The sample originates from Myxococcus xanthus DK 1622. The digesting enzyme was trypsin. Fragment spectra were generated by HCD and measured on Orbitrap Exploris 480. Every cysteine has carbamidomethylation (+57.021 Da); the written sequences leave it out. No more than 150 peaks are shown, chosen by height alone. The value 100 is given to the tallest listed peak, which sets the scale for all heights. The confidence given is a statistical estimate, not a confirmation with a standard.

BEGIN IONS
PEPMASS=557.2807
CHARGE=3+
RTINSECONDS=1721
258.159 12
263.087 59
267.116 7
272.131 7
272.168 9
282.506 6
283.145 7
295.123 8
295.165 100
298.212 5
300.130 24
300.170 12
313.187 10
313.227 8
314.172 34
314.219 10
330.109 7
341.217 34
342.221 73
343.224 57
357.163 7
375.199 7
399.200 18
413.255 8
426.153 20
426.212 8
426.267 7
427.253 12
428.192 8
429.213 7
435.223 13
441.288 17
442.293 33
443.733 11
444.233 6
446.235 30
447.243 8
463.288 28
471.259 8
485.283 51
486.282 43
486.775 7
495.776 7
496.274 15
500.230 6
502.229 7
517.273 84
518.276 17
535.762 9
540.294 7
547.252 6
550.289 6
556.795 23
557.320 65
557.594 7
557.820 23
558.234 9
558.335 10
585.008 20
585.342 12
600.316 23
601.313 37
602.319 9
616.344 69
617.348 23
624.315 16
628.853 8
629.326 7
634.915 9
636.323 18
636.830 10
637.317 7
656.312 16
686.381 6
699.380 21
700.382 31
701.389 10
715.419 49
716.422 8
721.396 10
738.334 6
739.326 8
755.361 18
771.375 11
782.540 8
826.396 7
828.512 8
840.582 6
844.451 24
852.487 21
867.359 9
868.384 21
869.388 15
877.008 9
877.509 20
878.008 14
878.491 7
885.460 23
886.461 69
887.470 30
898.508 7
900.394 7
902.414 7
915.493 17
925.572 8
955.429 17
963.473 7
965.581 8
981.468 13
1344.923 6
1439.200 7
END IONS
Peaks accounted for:
375.199 y3
446.235 y4
517.273 y5
616.344 y6
715.419 y7
844.451 y8
915.493 y9
636.323 y13(2+)
300.130 b3
399.200 b4
624.315 b7
755.361 b8
826.396 b9
955.429 b10
429.213 y4-NH3
550.289 y11-H2O(2+)
738.334 b8-NH3
272.131 a3
341.217 int VVAA
518.276 y5 M+1
617.348 y6 M+1
636.830 y13(2+) M+1
716.422 y7 M+1
Shortlist:
- NANVPGAMAEVVAAEAR, 99%
Molecular formula: C69H116N22O24S
Mass error: -3.0 ppm
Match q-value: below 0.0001
From protein: PBS lyase HEAT-like repeat protein (MXAN_3838, Q1D5Q3)
Taxon: Myxococcus xanthus
Residues the ladder does not order: N1-N3, P5-A7, E15-R17
Probable second peptide in the scan: ILWVDPVNR (2+, m/z 556.32): b3 413.255, y4 485.283, y6 699.380, y7 885.460